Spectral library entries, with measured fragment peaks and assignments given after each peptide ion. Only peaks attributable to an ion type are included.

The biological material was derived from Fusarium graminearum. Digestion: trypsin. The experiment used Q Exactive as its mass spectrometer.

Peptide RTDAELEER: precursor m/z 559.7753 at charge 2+
84.045 9 imm. E-H2O
86.097 15 imm. L/I
102.056 19 imm. E
112.088 17 imm. R-NH3
157.109 17 y1-H2O
158.093 17 y1-NH3
175.119 82 y1
287.136 12 b5++
304.163 94 y2
356.157 8 b3-NH3
373.185 47 b3
529.259 8 y4-NH3
546.292 16 y4
550.772 18 precursor-H2O++
551.265 100 precursor-NH3++
556.242 6 b5-NH3
573.265 32 b5
658.354 9 a6
686.345 20 b6
746.369 48 y6
787.396 24 a7
798.365 9 b7-NH3
815.391 63 b7
861.396 9 y7
916.433 13 a8
944.432 26 b8
962.443 27 y8
Chance of being right: 99%